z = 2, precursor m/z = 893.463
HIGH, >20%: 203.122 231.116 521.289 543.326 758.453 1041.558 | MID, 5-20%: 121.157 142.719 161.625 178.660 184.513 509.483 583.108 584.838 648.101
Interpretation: VMLGETNPADSKPGTIR 0.90
PTMs: none; Formula: C75H128N22O26S; Theoretical neutral mass: 1784.9091 Da; Explained intensity: 46%; Bonds covered: 4 of 16; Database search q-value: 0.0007; Order not shown by the fragments: V1-M2, L3-N7, P8-D10, S11-K12, P13-R17
Labelled peaks: 543.326 [y5]; 758.453 [y7]; 521.289 [y10^2+]; 231.116 [b2]; 203.122 [a2]

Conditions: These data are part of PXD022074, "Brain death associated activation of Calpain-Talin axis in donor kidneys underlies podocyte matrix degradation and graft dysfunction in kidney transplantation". Taxonomy: Homo sapiens. Sample conditions: run type: fraction series; material: kidney cortex biopsy, pooled; fraction: gel slice 21. Proteolytic enzyme: trypsin. Instrument of acquisition: Q Exactive HF.